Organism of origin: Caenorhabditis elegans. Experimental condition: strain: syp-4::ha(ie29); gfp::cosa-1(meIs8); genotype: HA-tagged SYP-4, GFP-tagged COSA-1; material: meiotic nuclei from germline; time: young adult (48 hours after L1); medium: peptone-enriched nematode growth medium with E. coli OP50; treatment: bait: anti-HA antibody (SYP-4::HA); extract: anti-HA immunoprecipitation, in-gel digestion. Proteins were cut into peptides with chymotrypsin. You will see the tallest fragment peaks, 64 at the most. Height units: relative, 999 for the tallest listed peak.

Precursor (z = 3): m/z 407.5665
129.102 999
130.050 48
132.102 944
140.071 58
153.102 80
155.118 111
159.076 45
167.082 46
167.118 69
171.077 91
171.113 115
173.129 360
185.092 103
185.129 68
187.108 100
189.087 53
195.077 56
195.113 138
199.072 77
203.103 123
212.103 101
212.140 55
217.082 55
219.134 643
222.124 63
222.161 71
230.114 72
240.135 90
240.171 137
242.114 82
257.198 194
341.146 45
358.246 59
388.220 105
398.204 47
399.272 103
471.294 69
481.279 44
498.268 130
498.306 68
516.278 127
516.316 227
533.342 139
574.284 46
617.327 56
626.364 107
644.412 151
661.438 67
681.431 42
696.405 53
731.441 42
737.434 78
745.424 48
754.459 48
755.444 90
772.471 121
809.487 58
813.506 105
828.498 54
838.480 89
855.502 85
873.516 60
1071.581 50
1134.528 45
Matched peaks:
b2^2	129.102
y1	132.102
SA internal	159.076
TS-18 internal	171.077
b3-17^2	171.113
TS internal	189.087
ES-18 internal	199.072
QT-18 internal	212.103
ES internal	217.082
y2	219.134
QT internal	230.114
b2-17	240.171
b2	257.198
b3	358.246
KTSA internal	388.220
b5-18	498.306
b5	516.316
b6	644.412
b7-18	754.459
b7-17	755.444
b7	772.471
b8-18	855.502
b8	873.516
b10-18	1071.581
Possible peptides:
* KKTSAKQTESL, 99%
Mods: none | Bonds covered: 8 of 10 | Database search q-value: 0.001 | Protein: ATP synthase F(0) complex subunit B2, mitochondrial (asb-2, Q19126)